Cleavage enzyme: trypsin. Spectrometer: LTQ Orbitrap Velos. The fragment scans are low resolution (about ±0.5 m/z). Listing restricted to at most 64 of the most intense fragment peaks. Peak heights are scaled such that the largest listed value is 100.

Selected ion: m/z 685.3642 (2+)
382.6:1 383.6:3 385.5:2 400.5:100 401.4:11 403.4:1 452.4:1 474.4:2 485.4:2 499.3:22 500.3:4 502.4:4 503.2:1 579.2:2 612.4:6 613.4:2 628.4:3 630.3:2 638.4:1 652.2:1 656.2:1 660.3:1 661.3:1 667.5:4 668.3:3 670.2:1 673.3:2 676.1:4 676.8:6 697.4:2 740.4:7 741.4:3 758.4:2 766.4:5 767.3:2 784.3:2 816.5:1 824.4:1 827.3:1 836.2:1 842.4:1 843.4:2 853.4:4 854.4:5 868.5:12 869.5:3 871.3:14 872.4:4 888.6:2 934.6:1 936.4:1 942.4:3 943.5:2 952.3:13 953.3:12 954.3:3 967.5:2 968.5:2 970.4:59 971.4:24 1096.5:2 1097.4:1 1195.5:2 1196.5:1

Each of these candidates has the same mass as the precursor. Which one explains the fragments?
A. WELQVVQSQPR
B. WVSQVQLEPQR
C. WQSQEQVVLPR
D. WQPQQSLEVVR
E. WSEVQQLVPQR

E

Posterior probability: 99%
Peak identities:
400.5 → y3
499.3 → y4
868.5 → y7
967.5 → y8
502.4 → b4
630.3 → b5
871.3 → b7
970.4 → b8
853.4 → b7-H2O
854.4 → b7-NH3
952.3 → b8-H2O
474.4 → a4
942.4 → a8
401.4 → y3 M+1
500.3 → y4 M+1
503.2 → b4 M+1
869.5 → y7 M+1
872.4 → b7 M+1
971.4 → b8 M+1